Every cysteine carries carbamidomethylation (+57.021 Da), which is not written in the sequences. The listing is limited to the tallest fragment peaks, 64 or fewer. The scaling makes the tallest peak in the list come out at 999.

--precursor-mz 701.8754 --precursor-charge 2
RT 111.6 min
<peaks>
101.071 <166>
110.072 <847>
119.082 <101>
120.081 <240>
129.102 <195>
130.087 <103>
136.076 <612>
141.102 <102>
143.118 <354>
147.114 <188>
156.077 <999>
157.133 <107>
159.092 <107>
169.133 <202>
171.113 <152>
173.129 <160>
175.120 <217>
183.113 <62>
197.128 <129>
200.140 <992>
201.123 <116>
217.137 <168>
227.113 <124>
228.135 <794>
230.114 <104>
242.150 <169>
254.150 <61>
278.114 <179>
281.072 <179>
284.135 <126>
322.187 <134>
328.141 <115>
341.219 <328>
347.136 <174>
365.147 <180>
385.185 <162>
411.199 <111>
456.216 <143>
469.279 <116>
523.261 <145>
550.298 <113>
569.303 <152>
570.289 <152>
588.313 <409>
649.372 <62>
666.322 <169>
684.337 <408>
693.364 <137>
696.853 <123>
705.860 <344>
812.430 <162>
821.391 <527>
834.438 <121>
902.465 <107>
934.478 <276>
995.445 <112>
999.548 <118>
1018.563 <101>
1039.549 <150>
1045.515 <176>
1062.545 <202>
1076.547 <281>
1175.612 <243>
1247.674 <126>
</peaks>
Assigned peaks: 156.077 y1, 227.113 y2, 284.135 y3, 385.185 y4, 456.216 y5, 569.303 y6, 684.337 y7, 821.391 y8, 411.199 y8++, 934.478 y9, 1062.545 y10, 1175.612 y11, 588.313 y11++, 228.135 b2, 341.219 b3, 469.279 b4, 834.438 b7, 1018.563 b9, 1247.674 b12, 666.322 y7-H2O, 1045.515 y10-NH3, 523.261 y10-NH3++, 200.140 a2, 693.364 parent-NH3++, 230.114 internal-ATG, 242.150 internal-LQ, 101.071 immonium Q, 110.072 immonium H
Likeliest peptide: NILQLHDLATGAH (prob. 99%)
Precursor error: -0.2 ppm | Explained intensity: 58% | Cleavages seen: 11 of 12 | Observed mass: 1401.736 Da | Residues the ladder does not order: N1-I2

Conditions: A survey of the proteomes of about 100 taxonomically diverse organisms from all kingdoms of life (bacteria, archaea, protists, fungi, plants, animals), measured with one standardized workflow using a microstructured chromatography column. Eukaryotic digests were split into 8 high-pH reversed-phase fractions, while prokaryotes were measured as single runs. The data are used to compare proteome composition across species and to train peptide property prediction. Sample details: organism: Gallus gallus; fraction: high-pH fraction 7. The protein sample was treated with trypsin for digestion. Acquisition: HCD on Q Exactive.